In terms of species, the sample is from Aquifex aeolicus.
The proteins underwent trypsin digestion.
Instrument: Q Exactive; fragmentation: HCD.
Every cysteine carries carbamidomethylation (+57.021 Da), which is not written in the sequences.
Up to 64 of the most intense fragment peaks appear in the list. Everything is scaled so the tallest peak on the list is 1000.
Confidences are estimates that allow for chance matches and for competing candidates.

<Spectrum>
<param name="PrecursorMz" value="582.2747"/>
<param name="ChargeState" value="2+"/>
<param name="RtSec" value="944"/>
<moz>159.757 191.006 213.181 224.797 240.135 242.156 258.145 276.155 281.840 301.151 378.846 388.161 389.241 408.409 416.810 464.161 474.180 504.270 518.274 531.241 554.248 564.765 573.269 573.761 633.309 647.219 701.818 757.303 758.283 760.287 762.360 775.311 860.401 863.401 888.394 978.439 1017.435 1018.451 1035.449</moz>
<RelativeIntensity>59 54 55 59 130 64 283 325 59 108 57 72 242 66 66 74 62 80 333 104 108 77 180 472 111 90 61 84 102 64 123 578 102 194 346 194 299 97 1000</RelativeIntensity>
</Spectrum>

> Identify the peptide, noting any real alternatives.
  KGDTEEDIEK: 0.99

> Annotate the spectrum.
276.155 y2, 389.241 y3, 504.270 y4, 633.309 y5, 762.360 y6, 863.401 y7, 1035.449 y9, 301.151 b3, 531.241 b5, 775.311 b7, 388.161 b7^2+, 888.394 b8, 1017.435 b9, 258.145 y2-H2O, 757.303 b7-H2O, 758.283 b7-NH3, 860.401 a8, 573.269 precursor-H2O^2+, 573.761 precursor-NH3^2+

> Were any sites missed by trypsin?
Cleavage was missed after K1, for a total of 1.